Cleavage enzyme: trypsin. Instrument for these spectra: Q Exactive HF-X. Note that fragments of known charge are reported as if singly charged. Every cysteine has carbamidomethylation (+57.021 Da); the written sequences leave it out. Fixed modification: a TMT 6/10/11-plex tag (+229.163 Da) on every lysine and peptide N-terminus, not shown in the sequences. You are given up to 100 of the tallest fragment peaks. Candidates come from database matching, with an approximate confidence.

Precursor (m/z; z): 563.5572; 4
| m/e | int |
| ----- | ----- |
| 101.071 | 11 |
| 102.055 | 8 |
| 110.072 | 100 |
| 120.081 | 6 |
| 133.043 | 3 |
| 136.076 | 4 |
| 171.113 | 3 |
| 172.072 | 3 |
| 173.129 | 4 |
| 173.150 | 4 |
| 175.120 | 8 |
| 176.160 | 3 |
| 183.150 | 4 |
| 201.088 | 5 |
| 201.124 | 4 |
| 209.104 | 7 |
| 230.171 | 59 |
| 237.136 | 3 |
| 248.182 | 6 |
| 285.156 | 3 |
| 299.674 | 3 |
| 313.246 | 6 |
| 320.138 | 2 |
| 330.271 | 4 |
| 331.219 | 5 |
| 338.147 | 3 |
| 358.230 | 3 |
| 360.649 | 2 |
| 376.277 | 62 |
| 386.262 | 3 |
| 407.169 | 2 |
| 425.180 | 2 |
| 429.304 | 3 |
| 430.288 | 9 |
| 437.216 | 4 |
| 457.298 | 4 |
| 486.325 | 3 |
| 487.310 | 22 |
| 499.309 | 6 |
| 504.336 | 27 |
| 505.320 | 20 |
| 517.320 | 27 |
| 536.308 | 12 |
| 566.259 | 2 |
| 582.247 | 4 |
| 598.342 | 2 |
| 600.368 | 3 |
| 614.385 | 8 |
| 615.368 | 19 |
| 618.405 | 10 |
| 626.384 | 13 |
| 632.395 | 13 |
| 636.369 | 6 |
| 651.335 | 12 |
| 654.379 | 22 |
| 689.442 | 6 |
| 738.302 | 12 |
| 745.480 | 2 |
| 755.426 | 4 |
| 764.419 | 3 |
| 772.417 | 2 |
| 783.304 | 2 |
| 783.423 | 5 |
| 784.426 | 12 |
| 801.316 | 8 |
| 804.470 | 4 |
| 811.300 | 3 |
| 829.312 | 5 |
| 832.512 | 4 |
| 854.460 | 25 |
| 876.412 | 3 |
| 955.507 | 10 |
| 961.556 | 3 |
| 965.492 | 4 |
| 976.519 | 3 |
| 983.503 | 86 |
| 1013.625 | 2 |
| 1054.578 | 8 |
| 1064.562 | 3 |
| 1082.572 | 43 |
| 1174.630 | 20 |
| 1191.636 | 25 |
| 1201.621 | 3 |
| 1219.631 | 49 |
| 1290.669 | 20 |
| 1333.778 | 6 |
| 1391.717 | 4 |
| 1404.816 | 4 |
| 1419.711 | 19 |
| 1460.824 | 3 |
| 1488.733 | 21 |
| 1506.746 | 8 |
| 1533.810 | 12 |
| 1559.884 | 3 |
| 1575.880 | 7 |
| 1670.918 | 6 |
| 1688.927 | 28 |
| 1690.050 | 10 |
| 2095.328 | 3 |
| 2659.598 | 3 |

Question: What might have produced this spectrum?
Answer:
- TVSHEAEVHAESLQQK | 99%

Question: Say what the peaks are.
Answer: 101.071 imm Q; 102.055 imm E; 110.072 imm H; 173.129 int SL-CO; 201.088 int EA; 201.124 int SL; 209.104 int HA; 230.171 tag ion; 237.136 int VH; 320.138 int HEA-H2O; 331.219 b1; 338.147 int HEA; 376.277 y1; 425.180 int SHEA; 430.288 b2; 437.216 int AEVH; 486.325 y2-H2O; 487.310 y2-NH3; 499.309 b3-H2O; 504.336 y2; 517.320 b3; 614.385 y3-H2O; 615.368 y3-NH3; 626.384 a4; 632.395 y3; 636.369 b4-H2O; 654.379 b4; 745.480 y4; 755.426 a5; 783.423 b5; 832.512 y5; 854.460 b6; 955.507 a7; 961.556 y6; 965.492 b7-H2O; 983.503 b7; 1054.578 a8; 1064.562 b8-H2O; 1082.572 b8; 1191.636 a9; 1201.621 b9-H2O; 1219.631 b9; 1290.669 b10; 1391.717 a11; 1419.711 b11; 1488.733 b12-H2O; 1506.746 b12

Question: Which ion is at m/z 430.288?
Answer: Ion b2 is the peak at m/z 430.288: the first 2 residues (TV), charge 1+.

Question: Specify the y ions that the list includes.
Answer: y1, y2, y3, y4, y5 and y6.

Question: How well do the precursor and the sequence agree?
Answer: Error in ppm: -0.6 (calculated m/z 563.5575).

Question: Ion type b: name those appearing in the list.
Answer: b1, b2, b3, b4, b5, b6, b7, b8, b9, b10, b11 and b12.